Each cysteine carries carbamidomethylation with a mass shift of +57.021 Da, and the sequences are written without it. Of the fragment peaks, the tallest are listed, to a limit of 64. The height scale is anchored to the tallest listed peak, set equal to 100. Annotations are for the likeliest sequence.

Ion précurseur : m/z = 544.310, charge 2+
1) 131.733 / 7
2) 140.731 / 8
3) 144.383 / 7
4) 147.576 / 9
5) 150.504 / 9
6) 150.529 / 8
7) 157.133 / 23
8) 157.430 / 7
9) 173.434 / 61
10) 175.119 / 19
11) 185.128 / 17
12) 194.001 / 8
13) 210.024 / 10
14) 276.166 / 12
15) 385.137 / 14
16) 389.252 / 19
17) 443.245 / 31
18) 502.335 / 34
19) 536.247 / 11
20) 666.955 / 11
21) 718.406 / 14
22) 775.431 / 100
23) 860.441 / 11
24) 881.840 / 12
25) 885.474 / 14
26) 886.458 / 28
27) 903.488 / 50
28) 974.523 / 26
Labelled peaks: {"175.119": "y1", "276.166": "y2", "389.252": "y3", "502.335": "y4", "718.406": "y6", "775.431": "y7", "903.488": "y8", "974.523": "y9", "185.128": "b2", "885.474": "y8-H2O", "886.458": "y8-NH3", "443.245": "y8-H2O^2", "157.133": "a2"}
Possible identities:
1. LAQGTDLLTR - 99%
Modified residues: none | Elemental formula: C46H82N14O16 | Intensity explained: 67% | Cleavages seen: 8 of 9 | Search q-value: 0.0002 | Protein match: Tektin-like protein 1 (Tektl1, Q9D4K7) | Position in protein: 415-424 | Organism: Mus musculus | Residues the ladder does not order: T5-D6

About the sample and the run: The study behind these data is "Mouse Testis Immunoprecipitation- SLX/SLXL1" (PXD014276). The specimen is from Mus musculus. Recorded for this sample: material: testis lysate; treatment: SLX/SLXL1 antibody immunoprecipitation. The peptides result from digestion with trypsin. Which fragmentation method? HCD.